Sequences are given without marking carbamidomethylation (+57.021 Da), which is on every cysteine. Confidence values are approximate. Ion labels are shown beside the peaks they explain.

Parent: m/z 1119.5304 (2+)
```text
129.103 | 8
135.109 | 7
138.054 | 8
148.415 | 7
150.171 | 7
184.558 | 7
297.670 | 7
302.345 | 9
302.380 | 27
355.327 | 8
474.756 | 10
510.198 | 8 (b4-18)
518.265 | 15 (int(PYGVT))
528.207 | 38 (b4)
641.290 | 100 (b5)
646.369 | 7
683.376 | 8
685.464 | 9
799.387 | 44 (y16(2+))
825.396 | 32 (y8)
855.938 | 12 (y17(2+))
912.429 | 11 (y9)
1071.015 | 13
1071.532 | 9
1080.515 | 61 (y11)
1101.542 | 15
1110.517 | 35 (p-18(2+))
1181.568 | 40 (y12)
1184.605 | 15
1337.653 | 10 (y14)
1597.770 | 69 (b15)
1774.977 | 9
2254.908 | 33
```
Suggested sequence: (ac)-DQQNLPYGVTPASPSGHSQGR
Match confidence: 0.90
Competing matches: none
Molecular formula: C94H144N30O34; Precursor mass error: +0.1 ppm; Species: Homo sapiens; Measured neutral mass: 2237.046 Da; Order not fixed by the main ion series: D1-N4, P6-Y7, G8-V9, P11-A12, P14-S15, G16-R21

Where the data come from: The sample under study is from Homo sapiens. BT-474 cell lysates digested; full proteome fractionated by hydrophilic strong anion exchange (24 fractions) and phosphopeptides enriched and fractionated (4 fractions); LC-MS/MS on a Q Exactive. Sample conditions: material: cultured breast cancer cells. enzyme=trypsin. Fragmentation was done with HCD.